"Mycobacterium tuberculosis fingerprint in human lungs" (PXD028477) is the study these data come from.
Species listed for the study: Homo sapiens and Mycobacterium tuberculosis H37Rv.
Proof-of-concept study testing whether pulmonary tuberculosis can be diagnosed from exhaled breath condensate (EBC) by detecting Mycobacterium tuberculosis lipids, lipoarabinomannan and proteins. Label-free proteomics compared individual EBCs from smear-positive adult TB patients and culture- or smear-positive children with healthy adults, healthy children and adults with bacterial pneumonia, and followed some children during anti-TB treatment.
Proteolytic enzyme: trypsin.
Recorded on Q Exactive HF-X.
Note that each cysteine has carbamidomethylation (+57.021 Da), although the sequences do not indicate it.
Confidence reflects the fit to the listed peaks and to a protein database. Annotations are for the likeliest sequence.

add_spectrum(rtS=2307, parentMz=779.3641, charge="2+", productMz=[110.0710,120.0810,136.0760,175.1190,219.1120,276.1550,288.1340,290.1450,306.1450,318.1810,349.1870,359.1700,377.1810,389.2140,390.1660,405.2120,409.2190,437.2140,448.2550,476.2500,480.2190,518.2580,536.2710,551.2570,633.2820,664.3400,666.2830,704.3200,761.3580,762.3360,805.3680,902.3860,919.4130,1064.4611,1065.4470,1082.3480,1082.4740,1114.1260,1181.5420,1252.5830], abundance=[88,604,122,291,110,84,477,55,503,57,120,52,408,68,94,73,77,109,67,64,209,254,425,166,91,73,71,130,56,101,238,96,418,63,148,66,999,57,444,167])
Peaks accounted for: y(1) 175.1190, y(2) 290.1450, y(3) 389.2140, y(4) 518.2580, y(5) 633.2820, y(6) 704.3200, y(7) 805.3680, y(8) 919.4130, y(9) 1082.4740, y(10) 1181.5420, y(11) 1252.5830, b(3) 306.1450, b(4) 377.1810, b(5) 476.2500, y(8)-NH3 902.3860, y(9)-H2O 1064.4611, y(9)-NH3 1065.4470, b(3)-H2O 288.1340, b(4)-H2O 359.1700, a(4) 349.1870, a(5) 448.2550, internal-FA 219.1120, internal-FAV 318.1810, internal-SFAV 405.2120, immonium F 120.0810, immonium Y 136.0760
Proposed sequence: ASFAVYNTADEVDR, very strong, 99%
Calculated monoisotopic mass: 1556.7107 Da
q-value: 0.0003
Protein's organism: Mycobacterium tuberculosis
Neutral mass: 1556.714 Da
Residues the ladder does not order: A1-F3